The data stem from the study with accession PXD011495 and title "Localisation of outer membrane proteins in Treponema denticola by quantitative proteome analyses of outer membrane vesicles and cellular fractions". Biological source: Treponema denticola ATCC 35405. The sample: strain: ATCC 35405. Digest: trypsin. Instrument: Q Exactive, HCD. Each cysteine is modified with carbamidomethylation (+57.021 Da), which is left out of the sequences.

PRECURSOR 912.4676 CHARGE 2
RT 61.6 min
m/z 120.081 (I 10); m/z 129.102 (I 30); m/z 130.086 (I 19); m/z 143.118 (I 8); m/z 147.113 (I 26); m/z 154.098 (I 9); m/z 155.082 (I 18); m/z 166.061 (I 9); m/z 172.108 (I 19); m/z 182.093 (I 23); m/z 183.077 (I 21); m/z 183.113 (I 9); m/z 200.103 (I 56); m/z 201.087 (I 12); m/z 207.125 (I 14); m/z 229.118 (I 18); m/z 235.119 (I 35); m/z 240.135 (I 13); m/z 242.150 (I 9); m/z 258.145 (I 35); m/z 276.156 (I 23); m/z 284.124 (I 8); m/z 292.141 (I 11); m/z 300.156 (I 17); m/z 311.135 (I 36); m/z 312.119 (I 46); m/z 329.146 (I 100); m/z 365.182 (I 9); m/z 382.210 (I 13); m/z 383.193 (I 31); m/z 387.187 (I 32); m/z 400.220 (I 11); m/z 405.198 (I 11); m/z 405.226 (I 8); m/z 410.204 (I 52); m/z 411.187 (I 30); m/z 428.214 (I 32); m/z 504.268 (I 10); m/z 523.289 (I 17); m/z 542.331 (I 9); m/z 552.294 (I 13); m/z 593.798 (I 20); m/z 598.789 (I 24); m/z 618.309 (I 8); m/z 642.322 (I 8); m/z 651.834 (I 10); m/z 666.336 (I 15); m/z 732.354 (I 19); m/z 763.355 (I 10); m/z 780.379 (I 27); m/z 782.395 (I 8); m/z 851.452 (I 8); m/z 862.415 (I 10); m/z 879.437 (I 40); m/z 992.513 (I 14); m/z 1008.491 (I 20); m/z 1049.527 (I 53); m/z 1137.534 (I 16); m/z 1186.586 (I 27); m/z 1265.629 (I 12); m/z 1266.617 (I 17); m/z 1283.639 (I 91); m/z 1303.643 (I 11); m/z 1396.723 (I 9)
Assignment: QAEVLPHGLFNNVEEK (confidence 99%)
Mods: none
Chemical formula: C81H126N22O26
Calculated mass: 1822.9214 Da
Explained intensity: 78%
Cleavages seen: 13 of 15
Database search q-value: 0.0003
Source protein: methylaspartate ammonia-lyase (TDE_2235, Q73KI3)
Protein's organism: Treponema denticola
Stretches of unproven order: Q1-A2, L9-F10
Matched peaks: 120.081 is F immonium, 129.102 is y1-H2O, 130.086 is y1-NH3, 147.113 is y1, 172.108 is a2, 182.093 is b2-H2O, 183.077 is b2-NH3, 200.103 is b2, 201.087 is internal-AE, 207.125 is internal-PH-CO, 229.118 is internal-EV, 235.119 is internal-PH, 258.145 is y2-H2O, 276.156 is y2, 292.141 is internal-PHG, 300.156 is internal-AEV, 311.135 is b3-H2O, 312.119 is b3-NH3, 329.146 is b3, 387.187 is y3-H2O, 400.220 is a4, 405.198 is y3, 405.226 is internal-LPHG, 410.204 is b4-H2O, 411.187 is b4-NH3, 428.214 is b4, 504.268 is y4, 523.289 is b5-H2O, 552.294 is internal-PHGLF, 593.798 is y10 2+, 618.309 is y5, 642.322 is y11 2+, 651.834 is b12-H2O 2+, 666.336 is internal-PHGLFN, 732.354 is y6, 992.513 is y8, 1049.527 is y9, 1186.586 is y10, 1265.629 is y11-H2O, 1266.617 is y11-NH3, 1283.639 is y11, 1303.643 is b12-NH3, 1396.723 is y12